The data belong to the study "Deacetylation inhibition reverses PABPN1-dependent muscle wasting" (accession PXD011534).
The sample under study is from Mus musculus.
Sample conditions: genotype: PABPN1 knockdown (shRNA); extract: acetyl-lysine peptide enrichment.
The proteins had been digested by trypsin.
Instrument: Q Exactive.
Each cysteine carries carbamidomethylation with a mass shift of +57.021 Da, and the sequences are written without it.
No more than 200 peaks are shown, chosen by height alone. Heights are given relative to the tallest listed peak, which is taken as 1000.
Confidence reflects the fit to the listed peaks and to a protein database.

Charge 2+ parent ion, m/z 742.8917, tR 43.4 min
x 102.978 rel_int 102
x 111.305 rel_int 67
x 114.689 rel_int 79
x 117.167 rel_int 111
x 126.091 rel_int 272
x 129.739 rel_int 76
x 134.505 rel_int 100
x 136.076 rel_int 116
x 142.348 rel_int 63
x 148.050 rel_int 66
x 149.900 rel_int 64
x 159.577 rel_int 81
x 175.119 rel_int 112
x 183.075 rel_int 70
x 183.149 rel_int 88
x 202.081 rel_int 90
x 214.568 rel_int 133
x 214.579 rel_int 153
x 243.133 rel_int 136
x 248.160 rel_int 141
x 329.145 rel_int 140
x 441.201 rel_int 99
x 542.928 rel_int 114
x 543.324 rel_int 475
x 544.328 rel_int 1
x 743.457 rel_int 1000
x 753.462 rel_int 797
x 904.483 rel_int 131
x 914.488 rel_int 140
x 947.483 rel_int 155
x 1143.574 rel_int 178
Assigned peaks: [(175.119, "y1"), (543.324, "y4"), (753.462, "y6"), (1143.574, "y9"), (243.133, "b2"), (126.091, "imm. K(ac)-NH3"), (544.328, "y4 isotope")]
Proposed sequence: IEVTECPIPTK(+42.01)R (fairly confident)
Monoisotopic mass: 1483.7705 Da
Precursor mass error: -1.1 ppm
Explained intensity: 37%
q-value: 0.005
Protein's organism: Mus musculus
Order not shown by the fragments: I1-E2, T4-C6, P7-I8, P9-K11